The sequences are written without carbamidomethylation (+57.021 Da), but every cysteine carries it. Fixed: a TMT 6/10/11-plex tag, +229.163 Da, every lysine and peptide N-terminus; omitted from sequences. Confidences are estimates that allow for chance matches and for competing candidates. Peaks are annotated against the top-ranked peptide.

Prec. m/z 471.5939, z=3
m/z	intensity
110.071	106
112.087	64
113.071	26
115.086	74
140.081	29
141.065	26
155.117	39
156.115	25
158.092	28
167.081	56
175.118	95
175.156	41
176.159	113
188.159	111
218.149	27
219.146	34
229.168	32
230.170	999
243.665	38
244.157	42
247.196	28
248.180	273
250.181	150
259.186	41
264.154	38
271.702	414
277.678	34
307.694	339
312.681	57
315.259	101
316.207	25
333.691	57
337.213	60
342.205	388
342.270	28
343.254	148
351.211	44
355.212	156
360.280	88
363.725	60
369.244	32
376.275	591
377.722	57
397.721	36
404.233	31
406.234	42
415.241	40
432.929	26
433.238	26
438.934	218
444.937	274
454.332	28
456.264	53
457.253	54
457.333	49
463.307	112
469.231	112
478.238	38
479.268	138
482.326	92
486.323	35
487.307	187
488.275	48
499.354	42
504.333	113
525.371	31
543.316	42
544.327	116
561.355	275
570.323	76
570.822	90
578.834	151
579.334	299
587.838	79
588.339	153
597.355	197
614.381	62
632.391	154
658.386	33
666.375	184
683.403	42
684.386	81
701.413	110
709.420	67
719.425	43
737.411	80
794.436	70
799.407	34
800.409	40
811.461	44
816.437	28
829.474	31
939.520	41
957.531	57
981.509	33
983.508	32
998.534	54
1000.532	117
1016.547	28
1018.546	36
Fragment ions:
376.275,y1
504.333,y2
561.355,y3
632.391,y4
343.254,b1
499.354,b2
250.181,b2^2
614.381,b3
307.694,b3^2
486.323,y2-H2O
487.307,y2-NH3
244.157,y2-NH3^2
544.327,y3-NH3
701.413,y5-H3PO4
351.211,y5-H3PO4^2
816.437,y6-H3PO4
482.326,b2-NH3
597.355,b3-NH3
683.403,b4-H3PO4
342.205,b4-H3PO4^2
377.722,b5-H3PO4^2
811.461,b6-H3PO4
406.234,b6-H3PO4^2
939.520,b7-H3PO4
315.259,a1
438.934,p-H3PO4^3
112.087,immonium R-NH3
230.170,cleaved tag
Assignment: IRDS(+79.97)AGQK (confident)
Formula: C51[13C]8H104N15[15N]2O20P; Calculated mass: 1411.7590 Da; Matched intensity: 47%; Bonds covered: 7 of 7; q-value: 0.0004; Protein: 6-phosphogluconate dehydrogenase, decarboxylating (PGD, P52209); Position in protein: 254-261

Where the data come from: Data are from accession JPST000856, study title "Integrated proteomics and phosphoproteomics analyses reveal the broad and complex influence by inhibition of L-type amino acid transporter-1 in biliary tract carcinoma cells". The sample material stems from Homo sapiens. Conditions of this sample: strain: KKU-100; material: biliary tract cancer cells; extract: IMAC phosphopeptide enrichment. Enzyme used for proteolysis: trypsin. Measured on Q Exactive.